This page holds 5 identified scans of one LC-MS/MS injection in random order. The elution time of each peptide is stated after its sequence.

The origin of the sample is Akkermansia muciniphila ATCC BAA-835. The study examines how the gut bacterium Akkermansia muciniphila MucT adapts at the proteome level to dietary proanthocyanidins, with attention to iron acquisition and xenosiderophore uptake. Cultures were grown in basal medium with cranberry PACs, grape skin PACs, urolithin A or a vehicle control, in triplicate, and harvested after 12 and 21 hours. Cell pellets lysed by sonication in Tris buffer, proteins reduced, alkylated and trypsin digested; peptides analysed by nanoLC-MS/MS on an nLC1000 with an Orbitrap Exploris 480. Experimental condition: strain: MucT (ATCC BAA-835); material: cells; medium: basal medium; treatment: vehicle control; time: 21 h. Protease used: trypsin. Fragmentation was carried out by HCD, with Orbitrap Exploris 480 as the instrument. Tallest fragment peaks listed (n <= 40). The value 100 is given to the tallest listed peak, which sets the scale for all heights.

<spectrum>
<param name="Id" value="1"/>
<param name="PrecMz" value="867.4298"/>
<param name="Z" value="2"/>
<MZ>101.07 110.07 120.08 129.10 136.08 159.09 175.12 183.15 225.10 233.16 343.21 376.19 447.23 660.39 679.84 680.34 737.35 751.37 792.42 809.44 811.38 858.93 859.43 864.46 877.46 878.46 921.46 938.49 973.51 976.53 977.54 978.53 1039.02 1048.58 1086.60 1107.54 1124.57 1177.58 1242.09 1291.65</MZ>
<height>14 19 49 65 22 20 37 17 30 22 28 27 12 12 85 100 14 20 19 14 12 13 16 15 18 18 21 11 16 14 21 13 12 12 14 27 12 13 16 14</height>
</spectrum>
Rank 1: LFDAYWEYFRPAR
Match confidence: near certain
Peak identities:
ion	m/z
y1	175.12
y3	343.21
y6	809.44
y7	938.49
y8	1124.57
y10^2+	679.84
y11^2+	737.35
b3	376.19
b4	447.23
y6-17	792.42
y7-17	921.46
y8-17	1107.54
a2	233.16
imm F	120.08
imm Y	136.08
imm W	159.09
y10^2+ isotope	680.34
Eluted at 40.6 min

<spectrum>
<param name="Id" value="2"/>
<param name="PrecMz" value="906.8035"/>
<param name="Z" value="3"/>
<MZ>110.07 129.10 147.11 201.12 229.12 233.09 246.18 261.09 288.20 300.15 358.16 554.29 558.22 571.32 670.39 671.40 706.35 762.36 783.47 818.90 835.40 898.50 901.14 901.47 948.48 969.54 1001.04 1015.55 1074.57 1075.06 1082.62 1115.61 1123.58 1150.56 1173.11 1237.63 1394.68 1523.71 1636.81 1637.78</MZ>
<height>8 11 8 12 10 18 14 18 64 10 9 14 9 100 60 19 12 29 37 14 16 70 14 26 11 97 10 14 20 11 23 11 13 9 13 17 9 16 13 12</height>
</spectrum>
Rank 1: EMLDSLGYRTLDELIADIVPADIR
Match confidence: near certain
Peak identities:
ion	m/z
y2	288.20
y5	571.32
y6	670.39
y7	783.47
y8	898.50
y9	969.54
y10	1082.62
y18^2+	1015.55
y20^2+	1115.61
y21^2+	1173.11
b2	261.09
b13	1523.71
b13^2+	762.36
b14^2+	818.90
y5-17	554.29
b5-18	558.22
a2	233.09
int SL	201.12
int LD	229.12
int IAD	300.15
int LDE	358.16
Eluted at 56.3 min

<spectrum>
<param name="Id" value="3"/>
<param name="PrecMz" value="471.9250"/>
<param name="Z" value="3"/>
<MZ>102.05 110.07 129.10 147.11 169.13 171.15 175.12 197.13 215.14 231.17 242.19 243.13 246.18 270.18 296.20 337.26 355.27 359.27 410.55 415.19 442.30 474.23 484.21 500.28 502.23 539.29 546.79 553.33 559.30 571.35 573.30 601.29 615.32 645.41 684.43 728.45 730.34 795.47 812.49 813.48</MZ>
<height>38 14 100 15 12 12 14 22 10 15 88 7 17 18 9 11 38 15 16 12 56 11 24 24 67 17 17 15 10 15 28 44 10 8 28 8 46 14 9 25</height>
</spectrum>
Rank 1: REESVEIEPVVK
Match confidence: near certain
Peak identities:
ion	m/z
y1	147.11
y2	246.18
y4	442.30
y5	571.35
y6	684.43
b3	415.19
b4	502.23
b5	601.29
b6	730.34
y1-18	129.10
y5-18	553.33
y7-18	795.47
b4-18	484.21
a4	474.23
a5	573.30
int PV-28	169.13
int PV	197.13
int EI-28	215.14
int EI	243.13
int PVV	296.20
imm E	102.05
Eluted at 17.9 min

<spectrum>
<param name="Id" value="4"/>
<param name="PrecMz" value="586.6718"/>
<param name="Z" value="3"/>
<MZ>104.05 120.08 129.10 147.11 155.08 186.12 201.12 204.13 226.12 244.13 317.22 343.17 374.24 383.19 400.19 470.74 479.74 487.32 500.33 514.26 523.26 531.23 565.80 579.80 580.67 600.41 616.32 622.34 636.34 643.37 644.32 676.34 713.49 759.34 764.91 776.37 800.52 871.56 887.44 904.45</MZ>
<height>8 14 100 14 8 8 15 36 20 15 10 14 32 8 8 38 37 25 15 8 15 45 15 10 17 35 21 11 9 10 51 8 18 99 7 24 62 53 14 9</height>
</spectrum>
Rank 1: RADGMLDKASILLGLGK
Match confidence: near certain
Peak identities:
ion	m/z
y1	147.11
y2	204.13
y3	317.22
y4	374.24
y5	487.32
y6	600.41
y7	713.49
y8	800.52
y9	871.56
y10^2+	500.33
b3	343.17
b4	400.19
b5	531.23
b6	644.32
b7	759.34
b8	887.44
b9^2+	479.74
b10^2+	523.26
b11^2+	579.80
b12^2+	636.34
y1-18	129.10
y2-18	186.12
b9-18^2+	470.74
b10-18^2+	514.26
a6	616.32
p-18^3+	580.67
int SI	201.12
int DK	244.13
imm M	104.05
Eluted at 35.3 min

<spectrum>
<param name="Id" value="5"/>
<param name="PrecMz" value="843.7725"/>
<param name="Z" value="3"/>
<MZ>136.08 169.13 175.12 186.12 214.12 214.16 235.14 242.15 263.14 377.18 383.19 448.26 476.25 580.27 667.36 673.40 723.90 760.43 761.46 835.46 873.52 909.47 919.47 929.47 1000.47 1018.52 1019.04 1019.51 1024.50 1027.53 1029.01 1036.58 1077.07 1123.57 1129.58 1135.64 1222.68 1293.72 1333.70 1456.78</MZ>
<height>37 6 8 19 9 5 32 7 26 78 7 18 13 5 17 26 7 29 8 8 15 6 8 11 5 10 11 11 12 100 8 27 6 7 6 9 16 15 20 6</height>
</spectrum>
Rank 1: YVNVPVGENTYASVYLSPSSVKR
Match confidence: near certain
Peak identities:
ion	m/z
y1	175.12
y6	673.40
y7	760.43
y8	873.52
y9	1036.58
y10	1135.64
y11	1222.68
y12	1293.72
y13	1456.78
y17^2+	929.47
y19^2+	1027.53
y20^2+	1077.07
b2	263.14
b3	377.18
b4	476.25
y19-18^2+	1018.52
a2	235.14
a4	448.26
int VN-28	186.12
int VN	214.12
int PVGE	383.19
imm Y	136.08
Eluted at 30.1 min